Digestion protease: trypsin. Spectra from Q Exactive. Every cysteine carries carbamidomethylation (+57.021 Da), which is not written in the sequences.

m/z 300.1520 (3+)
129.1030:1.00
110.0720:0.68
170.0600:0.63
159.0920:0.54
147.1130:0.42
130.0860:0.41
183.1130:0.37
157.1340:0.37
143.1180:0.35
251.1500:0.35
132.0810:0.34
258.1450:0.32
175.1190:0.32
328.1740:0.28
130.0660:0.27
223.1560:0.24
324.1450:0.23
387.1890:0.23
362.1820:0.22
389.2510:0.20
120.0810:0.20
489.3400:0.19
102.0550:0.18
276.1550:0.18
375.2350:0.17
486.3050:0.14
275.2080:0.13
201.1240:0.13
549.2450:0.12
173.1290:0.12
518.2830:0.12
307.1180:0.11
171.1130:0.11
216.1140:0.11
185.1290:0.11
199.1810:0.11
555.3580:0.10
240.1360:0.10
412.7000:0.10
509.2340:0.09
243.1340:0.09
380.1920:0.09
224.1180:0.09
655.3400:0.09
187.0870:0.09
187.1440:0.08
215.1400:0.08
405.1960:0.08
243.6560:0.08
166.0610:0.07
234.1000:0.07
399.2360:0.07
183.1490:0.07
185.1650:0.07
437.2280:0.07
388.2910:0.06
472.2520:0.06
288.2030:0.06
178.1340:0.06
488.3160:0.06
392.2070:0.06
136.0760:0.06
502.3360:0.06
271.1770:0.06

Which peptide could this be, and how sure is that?
GWHLEEK
Estimated probability: 98%

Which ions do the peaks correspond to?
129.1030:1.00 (y1-H2O)
110.0720:0.68 (H immonium)
170.0600:0.63 (?)
159.0920:0.54 (W immonium)
147.1130:0.42 (y1)
130.0860:0.41 (y1-NH3)
183.1130:0.37 (?)
157.1340:0.37 (?)
143.1180:0.35 (?)
251.1500:0.35 (?)
132.0810:0.34 (?)
258.1450:0.32 (y2-H2O)
175.1190:0.32 (?)
328.1740:0.28 (y5^2)
130.0660:0.27 (y2-NH3^2)
223.1560:0.24 (?)
324.1450:0.23 (?)
387.1890:0.23 (y3-H2O)
362.1820:0.22 (int(HLE-H2O))
389.2510:0.20 (?)
120.0810:0.20 (?)
489.3400:0.19 (?)
102.0550:0.18 (E immonium)
276.1550:0.18 (y2)
375.2350:0.17 (?)
486.3050:0.14 (?)
275.2080:0.13 (?)
201.1240:0.13 (?)
549.2450:0.12 (?)
173.1290:0.12 (?)
518.2830:0.12 (y4)
307.1180:0.11 (?)
171.1130:0.11 (?)
216.1140:0.11 (a2)
185.1290:0.11 (?)
199.1810:0.11 (?)
555.3580:0.10 (?)
240.1360:0.10 (?)
412.7000:0.10 (y6-NH3^2)
509.2340:0.09 (int(HLEE))
243.1340:0.09 (?)
380.1920:0.09 (int(HLE))
224.1180:0.09 (?)
655.3400:0.09 (y5)
187.0870:0.09 (?)
187.1440:0.08 (?)
215.1400:0.08 (?)
405.1960:0.08 (y3)
243.6560:0.08 (?)
166.0610:0.07 (?)
234.1000:0.07 (?)
399.2360:0.07 (?)
183.1490:0.07 (?)
185.1650:0.07 (?)
437.2280:0.07 (int(WHL))
388.2910:0.06 (?)
472.2520:0.06 (?)
288.2030:0.06 (?)
178.1340:0.06 (?)
488.3160:0.06 (?)
392.2070:0.06 (?)
136.0760:0.06 (?)
502.3360:0.06 (?)
271.1770:0.06 (?)

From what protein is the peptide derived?
Malate synthase, glyoxysomal (acu-9, P28345), residues 171 to 177.

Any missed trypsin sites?
There are none.

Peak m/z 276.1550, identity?
mz=276.1550; ion=y2; description=the last 2 residues (EK), charge 1+

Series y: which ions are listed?
y1, y2, y3, y4 and y5.